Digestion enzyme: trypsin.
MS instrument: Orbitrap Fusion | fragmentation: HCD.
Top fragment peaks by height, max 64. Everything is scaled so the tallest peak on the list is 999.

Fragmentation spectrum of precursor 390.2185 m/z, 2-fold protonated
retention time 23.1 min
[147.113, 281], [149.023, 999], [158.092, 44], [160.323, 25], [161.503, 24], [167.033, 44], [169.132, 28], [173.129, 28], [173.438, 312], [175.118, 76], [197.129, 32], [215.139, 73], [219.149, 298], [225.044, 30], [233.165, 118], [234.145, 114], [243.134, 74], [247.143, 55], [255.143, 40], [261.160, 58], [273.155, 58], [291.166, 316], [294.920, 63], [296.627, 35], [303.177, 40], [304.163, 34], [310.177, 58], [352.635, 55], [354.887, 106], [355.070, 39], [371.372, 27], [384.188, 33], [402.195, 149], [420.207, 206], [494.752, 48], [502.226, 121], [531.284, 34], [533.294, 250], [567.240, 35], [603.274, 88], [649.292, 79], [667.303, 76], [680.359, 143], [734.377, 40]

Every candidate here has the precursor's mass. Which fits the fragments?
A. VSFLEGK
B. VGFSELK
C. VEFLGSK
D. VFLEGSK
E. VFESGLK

It's D: VFLEGSK. Matched ions (b and y): 2 for A, 3 for B, 4 for C, 7 for D and 4 for E.

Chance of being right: 0.99
Fragment assignments:
147.113	y1
219.149	a2
234.145	y2
247.143	b2
273.155	y3-H2O
291.166	y3
402.195	y4-H2O
420.207	y4
533.294	y5
680.359	y6